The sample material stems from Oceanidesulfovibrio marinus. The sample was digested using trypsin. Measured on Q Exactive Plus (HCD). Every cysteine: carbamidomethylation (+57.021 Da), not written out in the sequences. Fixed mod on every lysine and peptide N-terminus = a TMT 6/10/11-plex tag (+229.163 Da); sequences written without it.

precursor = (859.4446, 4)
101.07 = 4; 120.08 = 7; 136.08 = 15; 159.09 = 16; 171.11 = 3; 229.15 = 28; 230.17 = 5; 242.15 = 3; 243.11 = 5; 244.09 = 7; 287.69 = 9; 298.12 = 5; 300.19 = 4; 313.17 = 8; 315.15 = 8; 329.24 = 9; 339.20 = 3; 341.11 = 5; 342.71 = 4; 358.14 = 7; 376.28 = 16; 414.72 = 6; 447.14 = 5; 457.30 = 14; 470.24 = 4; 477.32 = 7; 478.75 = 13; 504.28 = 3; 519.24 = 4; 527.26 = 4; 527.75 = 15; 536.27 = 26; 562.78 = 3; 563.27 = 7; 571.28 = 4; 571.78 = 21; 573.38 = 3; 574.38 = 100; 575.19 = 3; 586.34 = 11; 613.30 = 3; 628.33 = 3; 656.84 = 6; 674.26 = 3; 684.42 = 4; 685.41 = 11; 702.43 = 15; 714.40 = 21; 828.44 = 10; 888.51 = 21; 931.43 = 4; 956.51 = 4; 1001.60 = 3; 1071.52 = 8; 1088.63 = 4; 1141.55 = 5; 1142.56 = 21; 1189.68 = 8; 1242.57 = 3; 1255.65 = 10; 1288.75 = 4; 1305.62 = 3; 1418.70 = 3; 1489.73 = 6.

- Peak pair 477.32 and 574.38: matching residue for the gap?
  They sit 97.06 apart, and that matches proline (P) (residue mass 97.05).

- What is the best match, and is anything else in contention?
  VQEQNQDALGASDEDVFAVTSLWQPTK
Estimated confidence: 99%
Other possibilities: none

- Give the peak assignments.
  574.38 y3 | 1142.56 b8 | 714.40 b4 | 888.51 y5 | 159.09 immonium W | 376.28 y1 | 702.43 y4 | 457.30 b2 | 685.41 y4-NH3 | 586.34 b3 | 1255.65 b9 | 828.44 b5 | 287.69 y3(2+) | 329.24 b1 | 1189.68 y8 | 1071.52 b7 | 315.15 internal WQ | 477.32 y2 | 358.14 internal NQD | 244.09 internal QD | 120.08 immonium F | 1489.73 y25(2+) | 447.14 internal SDED | 230.17 whole tag | 243.11 internal QN | 1088.63 y7 | 684.42 y4-H2O | 342.71 y4-H2O(2+) | 101.07 immonium Q | 1288.75 y9 | 1001.60 y6 | 171.11 internal LG | 242.15 internal ALG